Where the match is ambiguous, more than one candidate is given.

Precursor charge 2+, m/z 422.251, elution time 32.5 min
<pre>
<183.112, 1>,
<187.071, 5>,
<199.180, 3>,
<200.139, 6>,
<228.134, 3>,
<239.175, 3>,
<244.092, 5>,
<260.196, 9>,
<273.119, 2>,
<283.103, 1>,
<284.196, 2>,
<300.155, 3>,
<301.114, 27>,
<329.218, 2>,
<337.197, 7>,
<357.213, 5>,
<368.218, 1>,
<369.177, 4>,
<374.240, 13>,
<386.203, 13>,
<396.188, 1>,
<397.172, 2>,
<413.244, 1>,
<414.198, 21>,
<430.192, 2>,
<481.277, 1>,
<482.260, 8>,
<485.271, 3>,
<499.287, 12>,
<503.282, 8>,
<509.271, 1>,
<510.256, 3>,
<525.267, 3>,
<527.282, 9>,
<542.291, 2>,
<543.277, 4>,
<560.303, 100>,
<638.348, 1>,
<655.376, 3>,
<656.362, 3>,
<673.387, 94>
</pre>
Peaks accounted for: 260.20 y2; 374.24 y3; 503.28 y4; 560.30 y5; 673.39 y6; 337.20 y6^2; 284.20 b3; 357.21 y3-NH3; 485.27 y4-H2O; 542.29 y5-H2O; 543.28 y5-NH3; 655.38 y6-H2O; 656.36 y6-NH3; 413.24 parent-H2O^2; 187.07 internal GE; 200.14 internal NI-CO; 228.13 internal NI; 244.09 internal EN; 283.10 internal GEN-H2O; 300.16 internal LGE; 301.11 internal GEN; 414.20 internal LGEN
Interpretation: GLLGENIK
Estimated confidence: almost certain, 99%
Calculated monoisotopic mass: 842.4862 Da; Protein: NADH dehydrogenase [ubiquinone] 1 alpha subcomplex subunit 13 (CTHT_0049240, G0SB83); Organism: Chaetomium thermophilum

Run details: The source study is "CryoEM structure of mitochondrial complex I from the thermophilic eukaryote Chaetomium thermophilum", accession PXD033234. The sample was obtained from Thermochaetoides thermophila. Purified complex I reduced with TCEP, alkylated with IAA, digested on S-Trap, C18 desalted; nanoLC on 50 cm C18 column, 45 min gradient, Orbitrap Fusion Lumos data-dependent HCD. Recorded for this sample: material: purified mitochondrial complex I. Protease for the digest: trypsin. Measured on Orbitrap Fusion Lumos (HCD).